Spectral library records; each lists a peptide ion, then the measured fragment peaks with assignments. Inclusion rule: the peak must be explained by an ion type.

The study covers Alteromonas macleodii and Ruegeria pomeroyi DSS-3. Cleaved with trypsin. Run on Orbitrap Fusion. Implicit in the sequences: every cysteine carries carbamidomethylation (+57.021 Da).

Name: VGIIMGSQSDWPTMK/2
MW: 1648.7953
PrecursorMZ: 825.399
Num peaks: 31
157.097 11 b2
159.092 8 immonium W
171.113 8 int. GI
181.097 6 int. PT-H2O
199.108 7 int. PT
199.181 15 int. II-CO
216.098 5 int. SQ
217.136 18 int. IM-CO
227.175 9 int. II
242.186 10 a3
245.131 9 int. IM
270.181 85 b3
278.153 18 y2
284.197 17 int. GII
302.151 6 int. IMG
355.270 18 a4
379.198 9 y3
383.265 14 b4
389.185 6 int. IMGS
458.244 18 y4-H2O
476.254 100 y4
644.328 6 y5-H2O
662.333 38 y5
777.360 9 y6
864.389 19 y7
1079.475 8 y9
1080.483 10 y9 isotope
1118.490 7 y10-H2O
1136.502 55 y10
1267.544 41 y11
1380.629 9 y12
Chance of being right: 90%

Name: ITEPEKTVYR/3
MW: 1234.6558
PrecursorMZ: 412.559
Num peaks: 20
158.092 10 y1-NH3
175.119 44 y1
187.144 18 a2
197.128 10 b2-H2O
215.139 8 b2
321.155 8 y2-NH3
333.700 7 y5++
338.181 19 y2
355.197 8 int. PEK
389.215 5 y6-H2O++
437.250 22 y3
437.742 8 y7-H2O++
438.246 9 y7-H2O++ isotope
446.747 100 y7++
502.263 30 y8-H2O++
538.297 55 y4
561.792 8 y9++
666.391 60 y5
795.434 35 y6
892.487 68 y7
Chance of being right: 99%

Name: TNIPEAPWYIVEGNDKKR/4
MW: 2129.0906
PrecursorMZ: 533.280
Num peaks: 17
159.091 39 immonium W
175.119 61 y1
216.098 100 b2
298.139 45 int. PEA
359.203 16 y6++
414.720 18 y7-H2O++
423.725 24 y7++
431.309 23 y3
447.202 17 int. PWY
473.260 50 y8++
529.801 28 y9++
611.333 27 y10++
626.311 19 b6
717.399 47 y6
846.442 57 y7
945.510 50 y8
1058.594 16 y9
Chance of being right: 99%